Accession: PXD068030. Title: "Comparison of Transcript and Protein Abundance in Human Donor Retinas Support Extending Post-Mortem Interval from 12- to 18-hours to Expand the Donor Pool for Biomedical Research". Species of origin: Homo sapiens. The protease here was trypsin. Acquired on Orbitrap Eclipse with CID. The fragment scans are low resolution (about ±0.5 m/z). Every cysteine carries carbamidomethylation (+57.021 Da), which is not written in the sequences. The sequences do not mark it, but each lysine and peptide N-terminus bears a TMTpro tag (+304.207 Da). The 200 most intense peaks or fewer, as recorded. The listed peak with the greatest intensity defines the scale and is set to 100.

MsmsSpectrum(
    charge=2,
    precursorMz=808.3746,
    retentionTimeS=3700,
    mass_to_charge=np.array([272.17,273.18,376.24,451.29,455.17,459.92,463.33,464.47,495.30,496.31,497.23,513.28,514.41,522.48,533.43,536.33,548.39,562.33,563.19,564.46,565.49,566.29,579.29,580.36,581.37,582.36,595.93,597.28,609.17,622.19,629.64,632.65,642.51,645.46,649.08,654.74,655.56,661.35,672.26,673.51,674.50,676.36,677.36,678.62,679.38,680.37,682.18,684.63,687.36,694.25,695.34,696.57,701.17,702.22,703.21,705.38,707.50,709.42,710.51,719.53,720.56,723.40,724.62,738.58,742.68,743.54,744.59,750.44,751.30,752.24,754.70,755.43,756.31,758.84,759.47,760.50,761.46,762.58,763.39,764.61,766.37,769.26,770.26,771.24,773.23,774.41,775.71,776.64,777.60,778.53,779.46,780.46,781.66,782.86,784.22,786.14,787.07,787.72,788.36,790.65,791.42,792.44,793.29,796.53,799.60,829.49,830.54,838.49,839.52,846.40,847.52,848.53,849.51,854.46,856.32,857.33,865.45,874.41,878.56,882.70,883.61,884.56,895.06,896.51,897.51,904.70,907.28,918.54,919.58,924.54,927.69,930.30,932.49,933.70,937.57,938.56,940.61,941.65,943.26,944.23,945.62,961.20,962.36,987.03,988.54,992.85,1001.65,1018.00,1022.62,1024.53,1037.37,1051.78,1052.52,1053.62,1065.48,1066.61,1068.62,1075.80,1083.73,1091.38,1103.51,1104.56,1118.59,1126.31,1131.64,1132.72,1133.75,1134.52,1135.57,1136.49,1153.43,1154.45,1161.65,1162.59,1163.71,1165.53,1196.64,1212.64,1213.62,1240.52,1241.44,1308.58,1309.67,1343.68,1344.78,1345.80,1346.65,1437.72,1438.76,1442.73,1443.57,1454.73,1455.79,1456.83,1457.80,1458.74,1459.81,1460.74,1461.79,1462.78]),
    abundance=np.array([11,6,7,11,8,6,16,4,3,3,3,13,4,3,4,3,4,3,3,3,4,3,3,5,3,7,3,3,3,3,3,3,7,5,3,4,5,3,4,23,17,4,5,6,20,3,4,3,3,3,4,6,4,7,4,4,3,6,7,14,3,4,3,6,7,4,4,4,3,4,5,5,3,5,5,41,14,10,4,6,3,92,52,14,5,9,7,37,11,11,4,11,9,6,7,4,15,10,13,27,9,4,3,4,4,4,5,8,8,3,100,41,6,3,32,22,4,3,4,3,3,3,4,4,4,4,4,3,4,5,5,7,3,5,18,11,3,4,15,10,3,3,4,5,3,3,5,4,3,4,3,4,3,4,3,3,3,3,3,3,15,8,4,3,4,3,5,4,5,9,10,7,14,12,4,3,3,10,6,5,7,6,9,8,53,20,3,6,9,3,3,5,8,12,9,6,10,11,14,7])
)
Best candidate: ASPLSSPGCFEC
Confidence: secure, 99%
Mods: only the fixed ones | Chemical formula: C62[13C]7H107N15[15N]2O23S2 | Calculated monoisotopic mass: 1614.7343 Da | Mass error: +0.2 ppm | Bond coverage: 9 of 11 | Cleavage: one end was not made by the enzyme | Residues whose order the peaks leave open: P3-L4, F10-E11
Peak annotations:
  376.24 b_1
  455.17 y_3
  463.33 b_2
  464.47 b_2+i
  645.46 a_4
  672.26 y_5
  673.51 b_4
  760.50 b_5
  761.46 b_5+i
  769.26 y_6
  770.26 y_6+i
  829.49 b_6-18
  847.52 b_6
  848.53 b_6+i
  856.32 y_7
  857.33 y_7+i
  943.26 y_8
  944.23 y_8+i
  1001.65 b_8
  1153.43 y_10
  1154.45 y_10+i
  1161.65 b_9
  1162.59 b_9+i
  1240.52 y_11
  1437.72 b_11